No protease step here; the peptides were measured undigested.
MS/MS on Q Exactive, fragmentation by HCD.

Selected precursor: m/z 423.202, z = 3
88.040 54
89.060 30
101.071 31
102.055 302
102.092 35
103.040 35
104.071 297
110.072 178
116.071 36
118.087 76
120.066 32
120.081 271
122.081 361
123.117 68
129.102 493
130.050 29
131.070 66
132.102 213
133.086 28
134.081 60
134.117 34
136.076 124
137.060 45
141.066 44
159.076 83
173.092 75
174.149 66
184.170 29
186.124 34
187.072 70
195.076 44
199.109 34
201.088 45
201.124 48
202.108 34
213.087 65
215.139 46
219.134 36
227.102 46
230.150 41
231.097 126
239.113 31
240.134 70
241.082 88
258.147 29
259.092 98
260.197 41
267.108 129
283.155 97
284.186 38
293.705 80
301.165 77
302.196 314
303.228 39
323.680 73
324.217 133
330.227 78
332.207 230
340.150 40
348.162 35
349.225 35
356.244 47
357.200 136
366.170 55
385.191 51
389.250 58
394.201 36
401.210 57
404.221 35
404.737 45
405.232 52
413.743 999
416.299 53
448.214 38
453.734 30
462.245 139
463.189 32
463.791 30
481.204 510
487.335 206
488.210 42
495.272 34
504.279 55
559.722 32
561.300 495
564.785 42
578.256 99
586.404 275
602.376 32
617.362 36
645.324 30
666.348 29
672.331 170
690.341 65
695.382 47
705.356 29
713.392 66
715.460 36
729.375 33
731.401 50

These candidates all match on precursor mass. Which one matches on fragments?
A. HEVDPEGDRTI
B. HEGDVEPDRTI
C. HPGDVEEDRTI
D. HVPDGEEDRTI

Candidate A. b and y ions that find a matching peak: 9 for A, 5 for B, 3 for C and 3 for D.

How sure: 99%
Fragment assignments: 132.102 (y1) | 389.250 (y3) | 504.279 (y4) | 561.300 (y5) | 690.341 (y6) | 394.201 (y7 2+) | 267.108 (b2) | 481.204 (b4) | 578.256 (b5) | 215.139 (y2-H2O) | 186.124 (y3-H2O 2+) | 672.331 (y6-H2O) | 385.191 (y7-H2O 2+) | 348.162 (b3-H2O) | 463.189 (b4-H2O) | 239.113 (a2) | 88.040 (immonium D) | 102.055 (immonium E) | 110.072 (immonium H)